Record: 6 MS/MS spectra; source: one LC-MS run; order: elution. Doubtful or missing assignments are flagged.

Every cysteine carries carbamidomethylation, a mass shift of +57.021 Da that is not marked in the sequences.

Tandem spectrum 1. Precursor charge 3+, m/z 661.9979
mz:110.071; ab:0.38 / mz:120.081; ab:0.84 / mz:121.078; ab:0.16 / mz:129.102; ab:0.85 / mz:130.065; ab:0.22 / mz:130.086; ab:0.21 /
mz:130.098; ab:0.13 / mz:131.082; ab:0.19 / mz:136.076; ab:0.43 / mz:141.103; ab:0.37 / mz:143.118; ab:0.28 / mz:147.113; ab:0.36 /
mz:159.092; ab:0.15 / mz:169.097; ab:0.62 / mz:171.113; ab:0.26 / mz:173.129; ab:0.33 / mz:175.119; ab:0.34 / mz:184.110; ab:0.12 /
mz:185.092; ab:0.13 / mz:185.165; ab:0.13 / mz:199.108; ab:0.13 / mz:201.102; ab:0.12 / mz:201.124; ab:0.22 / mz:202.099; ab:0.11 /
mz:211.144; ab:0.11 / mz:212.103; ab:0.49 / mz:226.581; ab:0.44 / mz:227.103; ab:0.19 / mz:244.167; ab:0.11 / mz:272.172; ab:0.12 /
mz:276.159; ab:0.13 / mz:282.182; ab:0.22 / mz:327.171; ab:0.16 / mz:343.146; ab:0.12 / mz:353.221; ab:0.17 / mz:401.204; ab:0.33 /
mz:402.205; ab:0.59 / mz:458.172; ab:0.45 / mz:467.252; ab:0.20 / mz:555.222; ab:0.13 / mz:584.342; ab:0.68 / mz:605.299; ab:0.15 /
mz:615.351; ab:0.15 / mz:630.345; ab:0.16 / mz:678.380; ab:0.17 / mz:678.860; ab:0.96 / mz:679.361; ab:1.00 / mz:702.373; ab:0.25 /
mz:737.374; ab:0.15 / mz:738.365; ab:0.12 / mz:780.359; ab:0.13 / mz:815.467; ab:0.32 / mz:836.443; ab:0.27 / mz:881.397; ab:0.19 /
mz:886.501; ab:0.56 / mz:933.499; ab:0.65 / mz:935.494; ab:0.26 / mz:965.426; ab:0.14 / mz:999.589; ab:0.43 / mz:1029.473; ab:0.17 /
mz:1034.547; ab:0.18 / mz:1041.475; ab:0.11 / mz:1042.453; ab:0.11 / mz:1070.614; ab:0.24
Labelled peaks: y1 +R at 175.119; y2 +P at 272.172; y5 +FMK at 678.380; y7 +SA at 836.443; y8 +P at 933.499; y8²⁺ at 467.252; y9 +T at 1034.547; y12²⁺ +PPQ at 678.860; y16³⁺ at 605.299; b2 +VA at 171.113; a2 at 143.118; internal-PNM at 343.146; internal-PNMD at 458.172; internal-PNMDP at 555.222; immonium F at 120.081; y12²⁺ M+1 at 679.361
Suggested sequence: VAPNMDPPQTPSAFMKPR - 90%
Backbone bonds with an ion: 8 of 17
Protein: ATP synthase subunit delta', mitochondrial (At5g47030, Q96252)

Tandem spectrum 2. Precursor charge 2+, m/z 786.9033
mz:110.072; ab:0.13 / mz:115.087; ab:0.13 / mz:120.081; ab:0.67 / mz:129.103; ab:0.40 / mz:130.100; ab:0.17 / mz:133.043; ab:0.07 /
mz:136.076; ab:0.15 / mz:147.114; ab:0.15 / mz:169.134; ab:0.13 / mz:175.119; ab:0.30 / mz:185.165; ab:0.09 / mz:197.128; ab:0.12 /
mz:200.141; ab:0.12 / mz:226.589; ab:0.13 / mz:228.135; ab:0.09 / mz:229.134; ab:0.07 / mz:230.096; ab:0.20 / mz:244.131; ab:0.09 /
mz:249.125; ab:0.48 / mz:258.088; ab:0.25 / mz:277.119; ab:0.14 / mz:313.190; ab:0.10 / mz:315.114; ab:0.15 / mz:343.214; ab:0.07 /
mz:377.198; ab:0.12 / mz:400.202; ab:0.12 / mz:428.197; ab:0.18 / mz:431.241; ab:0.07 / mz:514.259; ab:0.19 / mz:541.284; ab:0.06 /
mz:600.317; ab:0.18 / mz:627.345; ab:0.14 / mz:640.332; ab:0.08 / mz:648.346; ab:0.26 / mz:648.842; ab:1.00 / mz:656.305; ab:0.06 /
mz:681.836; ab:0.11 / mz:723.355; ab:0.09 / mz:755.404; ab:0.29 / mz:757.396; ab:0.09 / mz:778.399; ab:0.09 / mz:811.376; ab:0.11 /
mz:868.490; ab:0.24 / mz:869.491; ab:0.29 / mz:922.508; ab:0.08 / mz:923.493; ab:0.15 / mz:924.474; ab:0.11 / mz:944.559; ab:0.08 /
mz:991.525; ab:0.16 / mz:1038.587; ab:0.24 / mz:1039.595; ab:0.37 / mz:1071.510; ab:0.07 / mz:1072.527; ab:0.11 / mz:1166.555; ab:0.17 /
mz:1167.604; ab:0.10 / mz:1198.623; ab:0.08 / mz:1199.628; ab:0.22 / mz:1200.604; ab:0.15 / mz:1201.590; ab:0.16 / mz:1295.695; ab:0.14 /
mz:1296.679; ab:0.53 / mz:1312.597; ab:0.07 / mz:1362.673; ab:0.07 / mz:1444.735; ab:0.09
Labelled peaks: y1 +R at 175.119; y3 +AM at 377.198; y4 +H at 514.259; y5 +L at 627.345; y6 +Q at 755.404; y7 +I at 868.490; y9 +GL at 1038.587; y10 +C at 1198.623; y11 +P at 1295.695; y11²⁺ at 648.346; b2 +FE at 277.119; a2 at 249.125; internal-PCG at 315.114; internal-PCGL at 428.197; internal-PCGLI at 541.284; immonium H at 110.072; immonium F at 120.081; immonium C(cam) at 133.043; y11²⁺ M+1 at 648.842; y7 M+1 at 869.491; y9 M+1 at 1039.595; y10 M+1 at 1199.628
Suggested sequence: FEPCGLIQLHAMR via the M+1 peak - 99%
Backbone bonds with an ion: 9 of 12

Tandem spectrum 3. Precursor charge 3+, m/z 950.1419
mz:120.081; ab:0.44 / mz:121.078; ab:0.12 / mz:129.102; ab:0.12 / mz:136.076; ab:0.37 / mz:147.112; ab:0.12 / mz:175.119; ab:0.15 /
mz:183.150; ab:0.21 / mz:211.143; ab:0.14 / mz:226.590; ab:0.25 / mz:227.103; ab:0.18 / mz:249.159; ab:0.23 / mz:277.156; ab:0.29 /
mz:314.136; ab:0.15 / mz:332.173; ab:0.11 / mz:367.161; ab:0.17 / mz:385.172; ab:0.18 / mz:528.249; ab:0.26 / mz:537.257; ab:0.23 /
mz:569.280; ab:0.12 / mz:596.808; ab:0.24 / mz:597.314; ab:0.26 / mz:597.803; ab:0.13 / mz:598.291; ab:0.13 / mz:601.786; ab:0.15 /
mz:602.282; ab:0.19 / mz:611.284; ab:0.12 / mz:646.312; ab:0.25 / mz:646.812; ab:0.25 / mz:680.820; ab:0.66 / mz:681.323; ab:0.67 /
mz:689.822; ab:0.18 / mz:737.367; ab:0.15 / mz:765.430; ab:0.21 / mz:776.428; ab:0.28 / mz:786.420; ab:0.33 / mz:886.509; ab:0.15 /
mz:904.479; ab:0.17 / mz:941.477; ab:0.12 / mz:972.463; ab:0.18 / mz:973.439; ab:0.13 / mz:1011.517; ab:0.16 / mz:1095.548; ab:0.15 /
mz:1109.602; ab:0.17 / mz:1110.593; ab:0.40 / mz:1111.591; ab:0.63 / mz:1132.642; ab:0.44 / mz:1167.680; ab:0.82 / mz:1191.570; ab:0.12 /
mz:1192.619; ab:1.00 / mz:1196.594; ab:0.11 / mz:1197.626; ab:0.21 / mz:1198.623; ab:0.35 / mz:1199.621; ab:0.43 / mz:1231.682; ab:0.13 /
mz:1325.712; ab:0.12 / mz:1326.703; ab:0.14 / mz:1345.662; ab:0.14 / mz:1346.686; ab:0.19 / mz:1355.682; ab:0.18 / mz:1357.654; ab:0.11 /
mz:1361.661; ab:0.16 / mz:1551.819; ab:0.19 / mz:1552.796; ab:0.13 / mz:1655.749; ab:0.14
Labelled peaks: y1 +R at 175.119; y7 at 765.430; y10 +GCI at 1095.548; y11 +P at 1192.619; y11²⁺ at 596.808; y12 +Y at 1355.682; y24²⁺ at 1345.662; b8 at 972.463; b9²⁺ +T at 537.257; b11²⁺ +FA at 646.312; b12²⁺ +S at 689.822; b9-H2O²⁺ at 528.249; b10-H2O²⁺ at 601.786; b10-NH3²⁺ at 602.282; b12-H2O²⁺ at 680.820; b13-H2O²⁺ at 737.367; immonium F at 120.081; immonium Y at 136.076; y11²⁺ M+1 at 597.314; b11²⁺ M+1 at 646.812; b12-H2O²⁺ M+1 at 681.323
Suggested sequence: RYHEETGVTFASLYPGCIATTGLFR via the M+2 peak - 90%
Backbone bonds with an ion: 10 of 24

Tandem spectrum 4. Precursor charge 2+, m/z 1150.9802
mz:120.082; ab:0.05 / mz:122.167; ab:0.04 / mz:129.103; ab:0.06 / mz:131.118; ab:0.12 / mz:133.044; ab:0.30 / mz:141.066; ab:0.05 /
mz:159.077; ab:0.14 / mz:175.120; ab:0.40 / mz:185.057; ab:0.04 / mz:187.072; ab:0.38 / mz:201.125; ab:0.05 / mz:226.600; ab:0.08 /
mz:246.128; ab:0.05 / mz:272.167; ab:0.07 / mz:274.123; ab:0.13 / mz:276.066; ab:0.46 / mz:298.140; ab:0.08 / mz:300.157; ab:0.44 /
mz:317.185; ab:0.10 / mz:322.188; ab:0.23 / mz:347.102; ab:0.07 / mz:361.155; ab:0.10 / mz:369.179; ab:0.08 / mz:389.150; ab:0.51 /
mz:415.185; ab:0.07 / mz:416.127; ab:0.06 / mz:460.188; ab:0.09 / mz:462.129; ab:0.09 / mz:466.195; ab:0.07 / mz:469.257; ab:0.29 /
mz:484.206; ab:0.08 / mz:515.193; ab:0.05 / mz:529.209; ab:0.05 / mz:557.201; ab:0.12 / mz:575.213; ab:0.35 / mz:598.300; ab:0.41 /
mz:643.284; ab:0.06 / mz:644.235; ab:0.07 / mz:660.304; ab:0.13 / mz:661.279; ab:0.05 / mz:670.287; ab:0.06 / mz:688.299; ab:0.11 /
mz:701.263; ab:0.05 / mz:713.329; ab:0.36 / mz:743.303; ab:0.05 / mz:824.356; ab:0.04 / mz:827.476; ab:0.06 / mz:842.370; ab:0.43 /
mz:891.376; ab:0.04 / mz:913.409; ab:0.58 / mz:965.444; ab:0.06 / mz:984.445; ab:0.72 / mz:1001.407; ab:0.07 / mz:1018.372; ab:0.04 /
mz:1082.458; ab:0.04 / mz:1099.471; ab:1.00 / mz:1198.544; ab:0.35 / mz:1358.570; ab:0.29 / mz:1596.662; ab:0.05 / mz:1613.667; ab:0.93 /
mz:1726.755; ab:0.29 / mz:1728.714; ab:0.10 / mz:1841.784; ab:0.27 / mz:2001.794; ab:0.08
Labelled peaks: y1 +R at 175.120; y2 +F at 322.188; y3 +F at 469.257; y4 +E at 598.300; y5 +D at 713.329; y6 +E at 842.370; y7 +A at 913.409; y8 +A at 984.445; y9 +D at 1099.471; y10 +V at 1198.544; y11 +C at 1358.570; y14 +N(-nh3)GT at 1613.667; y15 +I at 1726.755; y16 +D at 1841.784; y17 +C at 2001.794; y17²⁺ at 1001.407; b2 +GE at 187.072; b3 +I at 300.157; b4 +C at 460.188; b5 +D at 575.213; b6 +I at 688.299; y6-H2O at 824.356; b5-H2O at 557.201; b6-H2O at 670.287; a2 at 159.077; a6 at 660.304; internal-IC-CO at 246.128; internal-IC at 274.123; internal-CD at 276.066; internal-TCV at 361.155; internal-IN(-nh3)GT at 369.179; internal-ICD at 389.150; internal-N(-nh3)GTC at 416.127; immonium F at 120.082; immonium C(cam) at 133.044
Suggested sequence: GEICDIN(-nh3)GTCVDAAEDEFFR - 70%

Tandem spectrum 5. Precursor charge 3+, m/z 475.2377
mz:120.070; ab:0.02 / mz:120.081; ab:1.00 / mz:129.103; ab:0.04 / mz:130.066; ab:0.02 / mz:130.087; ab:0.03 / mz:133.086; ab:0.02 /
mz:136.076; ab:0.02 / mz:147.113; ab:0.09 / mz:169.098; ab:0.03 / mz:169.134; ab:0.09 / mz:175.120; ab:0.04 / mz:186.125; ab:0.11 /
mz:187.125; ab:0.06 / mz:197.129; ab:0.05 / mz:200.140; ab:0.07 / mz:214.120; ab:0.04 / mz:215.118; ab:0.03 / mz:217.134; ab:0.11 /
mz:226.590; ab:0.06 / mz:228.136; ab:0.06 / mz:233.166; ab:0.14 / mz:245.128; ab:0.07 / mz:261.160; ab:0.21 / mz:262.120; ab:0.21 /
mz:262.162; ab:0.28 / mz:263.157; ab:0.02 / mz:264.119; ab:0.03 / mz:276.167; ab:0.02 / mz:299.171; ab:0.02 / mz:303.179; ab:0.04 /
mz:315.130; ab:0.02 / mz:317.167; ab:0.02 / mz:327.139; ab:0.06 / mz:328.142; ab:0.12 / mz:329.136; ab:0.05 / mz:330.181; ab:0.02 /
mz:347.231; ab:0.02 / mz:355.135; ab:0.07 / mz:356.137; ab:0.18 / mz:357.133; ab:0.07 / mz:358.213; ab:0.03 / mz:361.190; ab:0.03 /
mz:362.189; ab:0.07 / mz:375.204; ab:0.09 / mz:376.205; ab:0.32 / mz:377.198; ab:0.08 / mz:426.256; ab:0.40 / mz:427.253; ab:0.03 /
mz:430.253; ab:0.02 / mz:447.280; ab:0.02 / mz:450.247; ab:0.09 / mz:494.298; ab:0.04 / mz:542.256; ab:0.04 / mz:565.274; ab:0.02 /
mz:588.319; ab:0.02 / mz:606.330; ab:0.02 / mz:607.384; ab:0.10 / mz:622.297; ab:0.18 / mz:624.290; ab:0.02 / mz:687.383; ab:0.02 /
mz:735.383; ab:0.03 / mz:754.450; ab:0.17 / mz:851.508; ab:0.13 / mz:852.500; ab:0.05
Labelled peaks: y1 +R at 175.120; y3 +GA at 303.179; y4 +F at 450.247; y5 +D at 565.274; y6 +G at 622.297; y7 +L at 735.383; b2 +NL at 228.136; b3 +A at 299.171; b5 +QD at 542.256; a2 at 200.140; internal-AQD at 315.130; immonium F at 120.081
Suggested sequence: NLAQDFLGDFGAR - 98%
Backbone bonds with an ion: 9 of 12
Protein: Probable pterin-4-alpha-carbinolamine dehydratase, chloroplastic (ATP1, Q9LU63)

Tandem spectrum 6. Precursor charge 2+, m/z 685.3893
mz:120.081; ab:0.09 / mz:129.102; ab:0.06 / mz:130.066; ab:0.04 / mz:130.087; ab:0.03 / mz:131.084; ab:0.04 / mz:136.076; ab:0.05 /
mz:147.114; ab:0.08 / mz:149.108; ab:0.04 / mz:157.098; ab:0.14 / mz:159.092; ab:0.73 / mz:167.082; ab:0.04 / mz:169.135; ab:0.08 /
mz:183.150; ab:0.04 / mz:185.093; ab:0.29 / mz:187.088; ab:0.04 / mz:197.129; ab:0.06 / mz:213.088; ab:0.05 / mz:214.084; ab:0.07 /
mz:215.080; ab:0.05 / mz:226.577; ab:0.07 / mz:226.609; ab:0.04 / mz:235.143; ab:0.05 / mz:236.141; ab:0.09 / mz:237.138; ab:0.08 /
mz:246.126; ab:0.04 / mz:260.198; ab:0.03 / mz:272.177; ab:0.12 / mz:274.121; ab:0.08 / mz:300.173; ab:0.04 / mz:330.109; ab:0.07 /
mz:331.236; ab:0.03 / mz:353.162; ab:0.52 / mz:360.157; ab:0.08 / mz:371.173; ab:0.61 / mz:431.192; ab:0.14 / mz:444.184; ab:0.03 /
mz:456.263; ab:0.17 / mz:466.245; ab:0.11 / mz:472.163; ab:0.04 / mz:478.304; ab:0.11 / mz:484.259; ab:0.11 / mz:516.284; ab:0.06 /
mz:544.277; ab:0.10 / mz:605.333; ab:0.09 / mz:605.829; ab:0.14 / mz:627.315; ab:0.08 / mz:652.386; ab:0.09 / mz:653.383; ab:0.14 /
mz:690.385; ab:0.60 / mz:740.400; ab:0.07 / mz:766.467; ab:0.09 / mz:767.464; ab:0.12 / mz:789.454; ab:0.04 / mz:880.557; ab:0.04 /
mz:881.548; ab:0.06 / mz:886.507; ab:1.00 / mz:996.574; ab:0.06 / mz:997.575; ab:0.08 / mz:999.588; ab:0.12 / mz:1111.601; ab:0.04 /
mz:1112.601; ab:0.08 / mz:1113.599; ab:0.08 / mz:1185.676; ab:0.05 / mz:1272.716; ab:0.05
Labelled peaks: y1 +K at 147.114; y2 +L at 260.198; y3 +A at 331.236; y4 +F at 478.304; y6 +PD at 690.385; y7 +V at 789.454; y8 +P at 886.507; y9 +L at 999.588; y10 +W at 1185.676; y11 +S at 1272.716; b2 +PS at 185.093; b3 +W at 371.173; b4 +L at 484.259; y1-H2O at 129.102; y1-NH3 at 130.087; b2-H2O at 167.082; b3-H2O at 353.162; b4-H2O at 466.245; a2 at 157.098; a4 at 456.263; internal-PV-CO at 169.135; internal-PV at 197.129; internal-PD at 213.088; internal-SW-CO at 246.126; internal-WL-CO at 272.177; internal-SW at 274.121; internal-WL at 300.173; internal-PDF at 360.157; internal-PDFA at 431.192; internal-PDFAL at 544.277; internal-PVPDFA at 627.315; immonium F at 120.081; immonium W at 159.092
Suggested sequence: PSWLPVPDFALK - 99%
Backbone bonds with an ion: 10 of 11

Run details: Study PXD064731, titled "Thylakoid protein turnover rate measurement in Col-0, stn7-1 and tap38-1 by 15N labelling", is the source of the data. The sample comes from Arabidopsis thaliana. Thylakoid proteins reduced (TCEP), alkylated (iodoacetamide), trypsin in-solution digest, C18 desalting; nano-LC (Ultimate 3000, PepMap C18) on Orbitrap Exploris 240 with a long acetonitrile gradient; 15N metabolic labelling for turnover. Conditions of this sample: strain: Col-0; genotype: wild type; treatment: 15N metabolic labelling. Cleavage enzyme: trypsin. For these measurements the instrument was Orbitrap Exploris 240 and fragmentation was done by HCD.